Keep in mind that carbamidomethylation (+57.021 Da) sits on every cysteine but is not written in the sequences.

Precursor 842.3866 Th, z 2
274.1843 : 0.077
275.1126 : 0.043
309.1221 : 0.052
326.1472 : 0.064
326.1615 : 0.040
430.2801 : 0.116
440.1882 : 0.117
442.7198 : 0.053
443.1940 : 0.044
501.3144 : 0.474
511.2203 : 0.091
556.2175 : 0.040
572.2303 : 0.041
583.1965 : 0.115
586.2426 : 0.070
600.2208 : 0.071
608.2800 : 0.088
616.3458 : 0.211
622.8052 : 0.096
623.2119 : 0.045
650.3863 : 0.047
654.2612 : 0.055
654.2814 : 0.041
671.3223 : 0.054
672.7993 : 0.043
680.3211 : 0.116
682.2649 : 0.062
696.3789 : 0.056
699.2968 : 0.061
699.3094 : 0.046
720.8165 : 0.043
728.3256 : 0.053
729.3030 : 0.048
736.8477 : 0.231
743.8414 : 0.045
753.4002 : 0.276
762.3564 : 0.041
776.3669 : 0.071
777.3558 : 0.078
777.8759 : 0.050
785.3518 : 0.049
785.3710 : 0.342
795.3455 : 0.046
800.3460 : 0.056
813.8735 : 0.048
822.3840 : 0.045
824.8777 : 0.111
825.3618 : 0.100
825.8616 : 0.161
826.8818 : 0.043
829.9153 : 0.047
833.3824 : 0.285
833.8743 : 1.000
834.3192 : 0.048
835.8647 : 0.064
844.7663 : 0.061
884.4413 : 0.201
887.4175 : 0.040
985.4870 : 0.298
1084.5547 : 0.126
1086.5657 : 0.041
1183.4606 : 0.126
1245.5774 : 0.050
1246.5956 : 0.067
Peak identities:
| m/z | ion |
|---|---|
| 274.1843 | y2 |
| 309.1221 | b3-NH3 |
| 326.1472 | b3 |
| 430.2801 | y4 |
| 440.1882 | b4 |
| 442.7198 | y8^2+ |
| 501.3144 | y5 |
| 583.1965 | b5-NH3 |
| 600.2208 | b5 |
| 616.3458 | y6 |
| 622.8052 | y11^2+ |
| 682.2649 | b6-NH3 |
| 699.2968 | b6 |
| 728.3256 | y13-NH3^2+ |
| 736.8477 | y13^2+ |
| 753.4002 | y7 |
| 776.3669 | y14-H2O^2+ |
| 785.3710 | y14^2+ |
| 800.3460 | b7 |
| 833.3824 | precursor-H2O^2+ |
| 833.8743 | precursor-NH3^2+ |
| 884.4413 | y8 |
| 985.4870 | y9 |
| 1084.5547 | y10 |
| 1183.4606 | b10 |
Peptide: NPNNCVTMHDAGVVR - 0.99
Modifications: only the fixed ones; Elemental formula: C67H110N24O23S2; Calculated mass: 1682.7617 Da; Bonds covered: 12 of 14; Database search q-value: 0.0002; Measured neutral mass: 1682.759 Da

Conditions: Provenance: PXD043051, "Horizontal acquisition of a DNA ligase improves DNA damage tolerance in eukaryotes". This one is from Adineta vaga. Sample conditions: material: whole animal soluble protein extract. The proteins were cleaved with trypsin. The mass spectrometer was timsTOF Pro.